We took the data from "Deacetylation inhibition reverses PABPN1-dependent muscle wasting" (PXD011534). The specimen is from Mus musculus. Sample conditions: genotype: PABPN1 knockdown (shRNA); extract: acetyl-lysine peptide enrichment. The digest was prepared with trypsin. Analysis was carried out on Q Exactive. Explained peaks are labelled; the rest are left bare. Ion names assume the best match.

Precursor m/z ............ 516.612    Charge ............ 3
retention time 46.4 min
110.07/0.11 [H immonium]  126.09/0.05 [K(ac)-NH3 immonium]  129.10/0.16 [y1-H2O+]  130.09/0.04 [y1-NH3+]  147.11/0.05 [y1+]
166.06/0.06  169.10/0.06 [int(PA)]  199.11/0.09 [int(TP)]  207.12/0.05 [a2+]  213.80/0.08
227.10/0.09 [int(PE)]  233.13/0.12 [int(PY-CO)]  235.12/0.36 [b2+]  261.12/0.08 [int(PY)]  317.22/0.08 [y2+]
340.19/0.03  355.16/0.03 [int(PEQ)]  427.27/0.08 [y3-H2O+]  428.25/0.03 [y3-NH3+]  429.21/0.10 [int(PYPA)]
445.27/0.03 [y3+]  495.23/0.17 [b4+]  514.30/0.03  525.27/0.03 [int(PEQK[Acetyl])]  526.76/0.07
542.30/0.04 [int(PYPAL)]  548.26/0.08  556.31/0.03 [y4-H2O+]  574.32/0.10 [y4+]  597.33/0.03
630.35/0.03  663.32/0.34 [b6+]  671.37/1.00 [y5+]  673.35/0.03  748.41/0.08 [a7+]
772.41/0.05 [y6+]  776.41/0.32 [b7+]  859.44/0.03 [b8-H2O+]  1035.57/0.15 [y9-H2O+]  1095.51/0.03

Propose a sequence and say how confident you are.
{"PHPYPALTPEQK[Acetyl]K": "high, 99%"}